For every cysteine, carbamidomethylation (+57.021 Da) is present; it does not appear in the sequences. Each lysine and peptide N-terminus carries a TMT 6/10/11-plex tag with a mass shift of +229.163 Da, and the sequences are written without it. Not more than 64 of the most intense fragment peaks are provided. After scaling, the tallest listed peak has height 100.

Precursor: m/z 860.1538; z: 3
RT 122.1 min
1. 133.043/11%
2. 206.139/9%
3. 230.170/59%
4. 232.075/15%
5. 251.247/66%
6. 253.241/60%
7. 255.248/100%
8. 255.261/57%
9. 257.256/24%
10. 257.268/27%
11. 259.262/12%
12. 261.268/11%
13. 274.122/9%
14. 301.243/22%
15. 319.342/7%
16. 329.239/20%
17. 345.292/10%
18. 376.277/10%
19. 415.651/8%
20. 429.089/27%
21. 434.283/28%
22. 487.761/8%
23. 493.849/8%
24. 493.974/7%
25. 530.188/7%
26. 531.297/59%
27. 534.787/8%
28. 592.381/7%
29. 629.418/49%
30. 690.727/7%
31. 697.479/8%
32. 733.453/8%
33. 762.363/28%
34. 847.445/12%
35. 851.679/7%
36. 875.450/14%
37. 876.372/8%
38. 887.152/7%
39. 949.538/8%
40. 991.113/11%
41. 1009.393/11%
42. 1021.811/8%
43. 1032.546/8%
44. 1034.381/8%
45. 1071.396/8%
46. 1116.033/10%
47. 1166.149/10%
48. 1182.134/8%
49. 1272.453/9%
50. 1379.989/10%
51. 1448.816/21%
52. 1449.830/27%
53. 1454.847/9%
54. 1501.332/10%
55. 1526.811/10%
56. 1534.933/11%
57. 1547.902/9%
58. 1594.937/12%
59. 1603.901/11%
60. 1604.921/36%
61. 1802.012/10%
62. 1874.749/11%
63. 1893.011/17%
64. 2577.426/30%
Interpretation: VSN[+0.9840]ACLVGVGYTQTLRPGVK
Reliability: fairly confident, 90%
Theoretical neutral mass: 2577.4354 Da; Precursor error: +1.6 ppm
Peaks accounted for: 376.277 -> y1, 629.418 -> y4, 1547.902 -> y12, 1604.921 -> y13, 329.239 -> b1, 531.297 -> b3, 762.363 -> b5, 875.450 -> b6, 301.243 -> a1, 133.043 -> immonium C(cam), 230.170 -> tag ion

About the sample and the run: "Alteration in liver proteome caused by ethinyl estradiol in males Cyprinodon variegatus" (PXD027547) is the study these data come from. The sample was sourced from Cyprinodon variegatus. Liver proteins extracted in urea/thiourea/CHAPS by sonication, acetone precipitated, trypsin digested, TMT10-plex labelled, pooled, high-pH reversed-phase fractionated into 8 fractions; nanoLC (EASY-nLC) ESI-MS/MS on LTQ Orbitrap Elite. Sample details: run type: fraction series; material: liver; sex: male; TMT mix: 5 ethinyl estradiol 100 ng/L pools and 5 solvent control (DMSO) pools; time: 7 days exposure. Enzymatic digestion was performed using trypsin. The instrument was LTQ Orbitrap Elite.